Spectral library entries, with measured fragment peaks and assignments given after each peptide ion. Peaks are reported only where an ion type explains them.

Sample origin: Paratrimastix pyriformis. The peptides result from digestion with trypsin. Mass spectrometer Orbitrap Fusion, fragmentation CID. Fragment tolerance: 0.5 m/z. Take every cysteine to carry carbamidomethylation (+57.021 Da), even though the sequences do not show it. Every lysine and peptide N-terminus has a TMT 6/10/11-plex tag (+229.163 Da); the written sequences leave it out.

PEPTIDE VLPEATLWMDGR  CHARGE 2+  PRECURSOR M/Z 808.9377
232.18 90 y2
301.35 135 a1
329.32 349 b1
414.41 54 a2
442.34 408 b2
647.27 29 y5-17
664.35 45 y5
668.38 125 b4
739.43 62 b5
777.47 68 y6
799.86 150 precursor-18(2+)
822.45 37 b6-18
840.45 68 b6
878.45 50 y7
935.60 42 b7-18
949.58 200 y8
953.64 161 b7
1078.61 41 y9
1139.73 77 b8
1157.66 32 y10-18
1175.63 999 y10
1176.80 112 y10 M+1
1288.78 424 y11
1289.81 47 y11 M+1
1385.85 486 b10
1386.67 46 b10 M+1
1442.80 24 b11
Estimated confidence: 0.99

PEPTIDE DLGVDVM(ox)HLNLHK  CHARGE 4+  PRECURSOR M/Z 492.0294
257.29 206 y2(2+)
345.24 108 b1
376.31 477 y1
413.15 964 y8(3+)
451.31 302 y9(3+)
513.35 230 y2
515.26 635 b3
516.39 134 b3 M+1
556.80 139 b8(2+)
569.53 999 y7(2+)
614.29 304 b4
619.05 230 y8(2+)
670.29 173 b10(2+)
676.36 398 y9(2+)
726.89 299 b11(2+)
729.40 873 b5
730.57 334 b5 M+1
740.41 908 y4
828.37 140 b6
Estimated confidence: 0.99

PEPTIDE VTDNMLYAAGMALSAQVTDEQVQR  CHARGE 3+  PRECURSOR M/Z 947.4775
303.20 130 y2
530.25 202 y4
533.92 183 b7(2+)
605.06 135 b9(2+)
633.55 509 b10(2+)
659.23 125 y5 or b4
698.89 238 b11(2+)
734.53 966 b12(2+)
774.39 321 y6
775.32 167 y6 M+1
791.10 475 b13(2+)
834.76 113 b14(2+)
861.03 266 b15-18(2+)
875.47 455 y7
876.54 148 y7 M+1
903.39 98 b6
974.58 197 y8
975.52 101 y8 M+1
983.82 999 b17(2+)
1033.91 105 b18(2+)
1066.56 117 b7
1102.52 277 y9
1173.61 195 y10
1174.78 109 y10 M+1
1208.73 204 b9
1260.75 225 y11
1261.72 138 y11 M+1
1396.84 151 b11
1580.99 150 b13
Estimated confidence: 0.99

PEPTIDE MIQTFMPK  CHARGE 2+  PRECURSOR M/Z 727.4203
333.21 96 a1
361.27 306 b1
376.29 124 y1
446.33 72 a2
473.32 999 y2
574.33 41 a3
602.30 312 b3
604.30 254 y3
675.37 44 a4
685.30 38 b4-18
703.39 239 b4
718.20 122 precursor-18(2+)
751.36 200 y4
822.49 49 a5
832.35 102 b5-18
850.40 400 b5
852.42 306 y5
953.45 51 a6
962.47 40 y6-18
963.64 119 b6-18 or y6-17
980.50 278 y6
981.63 747 b6
1093.74 292 y7
Estimated confidence: 0.99